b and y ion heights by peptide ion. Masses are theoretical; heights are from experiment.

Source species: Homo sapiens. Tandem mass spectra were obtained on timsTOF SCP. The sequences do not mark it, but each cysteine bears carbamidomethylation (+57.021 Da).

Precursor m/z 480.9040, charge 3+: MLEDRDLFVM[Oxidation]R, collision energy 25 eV
598.790(100) <y9++>;
534.269(83) <y8++>;
655.332(82) <y10++>;
322.154(70) <y2>;
421.223(53) <y3>;
796.402(52) <y6>;
568.291(39) <y4>;
681.375(30) <y5>

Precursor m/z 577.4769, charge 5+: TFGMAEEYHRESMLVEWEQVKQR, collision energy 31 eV
394.225(100) <y6++>;
551.786(53) <y8++>;
487.264(52) <y7++>;
658.399(47) <y5>;
787.442(47) <y6>;
530.341(47) <y4>;
265.674(42) <y4++>;
973.521(39) <y7>;
306.145(36) <b3>;
1102.564(34) <y8>;
785.327(33) <b13++>;
676.290(26) <b11++>;
431.272(24) <y3>;
303.178(18) <y2>

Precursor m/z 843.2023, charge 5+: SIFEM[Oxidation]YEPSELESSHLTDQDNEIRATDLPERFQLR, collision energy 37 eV
751.415(100) <y12++>;
529.809(77) <y8++>;
348.192(69) <b3>;
201.123(63) <b2>;
477.234(61) <b4>;
987.014(59) <y16++>;
1159.080(48) <y19++>;
929.500(46) <y15++>;
473.267(45) <y7++>;
563.330(34) <y4>;
624.270(25) <b5>